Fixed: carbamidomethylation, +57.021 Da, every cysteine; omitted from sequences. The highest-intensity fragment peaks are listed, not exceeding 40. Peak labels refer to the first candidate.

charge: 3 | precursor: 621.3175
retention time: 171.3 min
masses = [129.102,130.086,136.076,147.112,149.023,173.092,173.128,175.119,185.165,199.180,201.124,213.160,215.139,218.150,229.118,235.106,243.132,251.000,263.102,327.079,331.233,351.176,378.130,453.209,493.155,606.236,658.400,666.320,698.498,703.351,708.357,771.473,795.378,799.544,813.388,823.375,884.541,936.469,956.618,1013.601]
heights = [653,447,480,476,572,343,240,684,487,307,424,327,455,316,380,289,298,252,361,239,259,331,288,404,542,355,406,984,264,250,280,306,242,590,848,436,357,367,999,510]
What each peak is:
| m/z | ion |
|---|---|
| 129.10 | y1-H2O |
| 130.09 | y1-NH3 |
| 147.11 | y1 |
| 201.12 | y2-NH3 |
| 218.15 | y2 |
| 331.23 | y3 |
| 351.18 | b3 |
| 378.13 | DDF internal |
| 453.21 | HSLD internal |
| 493.16 | DDFD internal |
| 666.32 | b6 |
| 708.36 | y6 |
| 795.38 | b7-H2O |
| 813.39 | b7 |
| 823.38 | y7 |
| 936.47 | y8 |
Best candidate: NVHSLDFILDDFDIAK (confidence 0.99)
Chemical formula: C85H128N20O27
Monoisotopic mass: 1860.9258 Da
Explained intensity: 43%
Bond coverage: 9 of 15
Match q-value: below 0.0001
Taxon: Schistosoma mansoni
Order not fixed by the main ion series: N1-H3, S4-D6, D11-D13

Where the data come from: The sample comes from Schistosoma mansoni. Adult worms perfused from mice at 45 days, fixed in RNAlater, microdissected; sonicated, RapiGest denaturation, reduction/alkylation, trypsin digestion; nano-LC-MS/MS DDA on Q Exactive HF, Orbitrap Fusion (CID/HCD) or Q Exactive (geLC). Conditions of this sample: material: male head; time: adult, 45 days after mouse infection; sex: male. Peptides were produced with trypsin as the protease.